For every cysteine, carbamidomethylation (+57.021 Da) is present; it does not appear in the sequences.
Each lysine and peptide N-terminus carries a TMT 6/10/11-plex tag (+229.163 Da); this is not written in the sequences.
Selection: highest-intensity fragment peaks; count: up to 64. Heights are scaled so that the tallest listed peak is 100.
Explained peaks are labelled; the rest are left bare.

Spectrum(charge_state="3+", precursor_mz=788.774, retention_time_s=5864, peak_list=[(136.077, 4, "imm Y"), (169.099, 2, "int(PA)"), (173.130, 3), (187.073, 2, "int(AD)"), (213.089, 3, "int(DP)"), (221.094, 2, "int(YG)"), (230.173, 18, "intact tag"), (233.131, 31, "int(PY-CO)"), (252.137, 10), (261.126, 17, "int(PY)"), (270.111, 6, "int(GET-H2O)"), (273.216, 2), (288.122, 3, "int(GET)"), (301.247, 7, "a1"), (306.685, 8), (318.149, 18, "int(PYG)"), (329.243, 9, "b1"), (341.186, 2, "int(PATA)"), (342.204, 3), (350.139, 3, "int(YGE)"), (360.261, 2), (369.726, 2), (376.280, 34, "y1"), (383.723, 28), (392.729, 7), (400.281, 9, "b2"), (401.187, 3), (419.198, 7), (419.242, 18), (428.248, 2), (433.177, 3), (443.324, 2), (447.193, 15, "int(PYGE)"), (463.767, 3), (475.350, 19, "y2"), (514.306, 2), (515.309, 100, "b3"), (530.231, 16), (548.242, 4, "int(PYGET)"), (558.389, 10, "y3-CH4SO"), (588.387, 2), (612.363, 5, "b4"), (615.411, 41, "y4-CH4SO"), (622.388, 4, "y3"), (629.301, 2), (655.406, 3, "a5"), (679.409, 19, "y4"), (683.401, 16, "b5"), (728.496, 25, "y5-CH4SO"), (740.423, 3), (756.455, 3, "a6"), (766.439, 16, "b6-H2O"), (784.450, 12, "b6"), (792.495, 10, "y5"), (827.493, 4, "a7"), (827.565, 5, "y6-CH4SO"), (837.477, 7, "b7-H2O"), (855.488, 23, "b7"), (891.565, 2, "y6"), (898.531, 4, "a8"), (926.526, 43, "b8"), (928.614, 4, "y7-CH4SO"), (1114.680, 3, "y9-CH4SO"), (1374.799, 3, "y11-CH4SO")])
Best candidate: VADPATAAPYGETVLGM[+15.9949]VK (prob. 99%)
Share of listed intensity explained: 82%; Protein: Extracellular solute-binding protein family 5 (Dhaf_3016, B8FZX8); Protein positions: 126-144; Organism: Desulfitobacterium hafniense; Observed mass: 2363.300 Da; Order not fixed by the main ion series: P9-T13

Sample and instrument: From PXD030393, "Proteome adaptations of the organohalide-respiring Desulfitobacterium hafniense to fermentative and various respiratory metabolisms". The sample was prepared from Desulfitobacterium hafniense DCB-2. Recorded for this sample: strain: DCB-2; material: cells; extract: OFF-Gel peptide fraction; fraction: 01. enzyme=trypsin. Instrument: Orbitrap Fusion Lumos (fragmentation by HCD).